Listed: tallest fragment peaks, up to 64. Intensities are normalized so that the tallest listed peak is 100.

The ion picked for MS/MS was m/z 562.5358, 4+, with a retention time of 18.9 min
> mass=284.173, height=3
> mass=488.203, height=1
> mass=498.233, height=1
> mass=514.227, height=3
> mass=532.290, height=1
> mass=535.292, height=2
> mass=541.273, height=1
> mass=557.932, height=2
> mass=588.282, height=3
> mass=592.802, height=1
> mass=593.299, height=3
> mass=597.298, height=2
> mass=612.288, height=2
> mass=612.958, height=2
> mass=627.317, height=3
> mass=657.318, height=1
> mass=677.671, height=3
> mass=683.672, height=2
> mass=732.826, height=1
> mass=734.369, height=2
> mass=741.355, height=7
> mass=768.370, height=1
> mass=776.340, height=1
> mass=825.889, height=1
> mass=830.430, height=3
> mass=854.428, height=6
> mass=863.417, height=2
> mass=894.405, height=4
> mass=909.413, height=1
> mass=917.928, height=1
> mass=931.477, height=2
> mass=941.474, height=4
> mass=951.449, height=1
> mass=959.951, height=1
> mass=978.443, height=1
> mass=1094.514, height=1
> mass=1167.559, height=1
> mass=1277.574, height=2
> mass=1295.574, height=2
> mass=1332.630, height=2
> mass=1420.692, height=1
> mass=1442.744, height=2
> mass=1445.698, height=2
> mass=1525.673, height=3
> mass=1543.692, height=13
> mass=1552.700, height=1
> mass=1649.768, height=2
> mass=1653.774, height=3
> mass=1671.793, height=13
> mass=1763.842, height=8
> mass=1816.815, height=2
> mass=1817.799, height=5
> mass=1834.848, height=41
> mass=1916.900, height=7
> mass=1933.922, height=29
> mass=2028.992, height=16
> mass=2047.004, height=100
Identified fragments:
* 284.173 = y2
* 514.227 = y4
* 627.317 = y5
* 741.355 = y6
* 941.474 = y8
* 535.292 = y9++
* 592.802 = y10++
* 657.318 = y11++
* 1543.692 = y13
* 1671.793 = y14
* 557.932 = y14+++
* 1834.848 = y15
* 917.928 = y15++
* 612.288 = y15+++
* 1933.922 = y16
* 2047.004 = y17
* 1167.559 = y10-NH3
* 1525.673 = y13-H2O
* 1653.774 = y14-H2O
* 909.413 = y15-NH3++
* 1916.900 = y16-NH3
* 2028.992 = y17-H2O
* 488.203 = int KDDE
Rank 1: SILVYKDDEDKSINLDDHK
Estimated confidence: 0.99
Molecular formula: C97H155N25O36 | Calculated monoisotopic mass: 2246.1067 Da | Precursor mass error: +3.3 ppm | Explained intensity: 78% | Neutral mass: 2246.114 Da | Residues whose order the peaks leave open: S1-I2, S12-I13, H18-K19

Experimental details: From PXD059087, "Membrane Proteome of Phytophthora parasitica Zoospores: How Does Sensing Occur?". Sampled organism(s): Phytophthora nicotianae. Sample conditions: material: zoospore flagella membrane fraction; time: zoospore stage; medium: V8 liquid medium, then 2% water agar for 7 days, zoospores released in water; extract: membrane-enriched (Mem-PER), SDS-PAGE gel band in-gel tryptic digest. Cleaved with trypsin. The instrument was timsTOF Pro.